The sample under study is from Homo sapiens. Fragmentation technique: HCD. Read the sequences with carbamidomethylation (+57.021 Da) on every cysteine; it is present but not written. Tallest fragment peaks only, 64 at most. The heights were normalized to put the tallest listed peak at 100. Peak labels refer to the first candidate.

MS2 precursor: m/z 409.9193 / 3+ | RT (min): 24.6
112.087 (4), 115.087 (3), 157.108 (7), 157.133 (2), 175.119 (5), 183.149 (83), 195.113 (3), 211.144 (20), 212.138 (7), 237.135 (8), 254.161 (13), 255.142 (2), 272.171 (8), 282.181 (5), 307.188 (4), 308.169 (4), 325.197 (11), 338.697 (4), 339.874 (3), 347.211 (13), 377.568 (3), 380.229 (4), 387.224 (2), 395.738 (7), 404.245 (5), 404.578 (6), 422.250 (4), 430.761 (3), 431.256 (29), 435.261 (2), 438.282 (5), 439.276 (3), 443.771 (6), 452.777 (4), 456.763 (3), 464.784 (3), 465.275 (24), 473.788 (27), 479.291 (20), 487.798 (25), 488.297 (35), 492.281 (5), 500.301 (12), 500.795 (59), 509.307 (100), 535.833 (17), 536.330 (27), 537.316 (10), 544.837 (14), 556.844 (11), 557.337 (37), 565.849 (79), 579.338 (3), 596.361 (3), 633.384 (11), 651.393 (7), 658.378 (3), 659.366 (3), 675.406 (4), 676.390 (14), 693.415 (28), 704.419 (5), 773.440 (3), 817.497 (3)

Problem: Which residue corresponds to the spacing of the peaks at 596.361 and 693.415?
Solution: The gap is 97.054, which matches proline (P), residue mass 97.053.

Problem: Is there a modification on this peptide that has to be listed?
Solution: No, none to report.

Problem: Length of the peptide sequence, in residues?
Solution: The peptide has 11 residues.

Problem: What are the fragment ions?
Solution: {"175.119": "y1", "272.171": "y2", "596.361": "y5", "693.415": "y6", "347.211": "y6²⁺", "473.788": "y8²⁺", "509.307": "y9²⁺", "339.874": "y9³⁺", "565.849": "y10²⁺", "377.568": "y10³⁺", "211.144": "b2", "282.181": "b3", "157.108": "y1-H2O", "254.161": "y2-H2O", "255.142": "y2-NH3", "579.338": "y5-NH3", "676.390": "y6-NH3", "338.697": "y6-NH3²⁺", "465.275": "y8-NH3²⁺", "500.795": "y9-NH3²⁺", "557.337": "y10-NH3²⁺", "183.149": "a2", "404.245": "parent-NH3³⁺", "195.113": "internal PP", "325.197": "internal APR", "422.250": "internal APRP", "438.282": "internal IAPR", "675.406": "internal PRPPAR", "112.087": "imm(R-NH3)", "404.578": "parent-NH3³⁺+i"}

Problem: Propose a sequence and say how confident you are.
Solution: PIAPRPPARPR 99%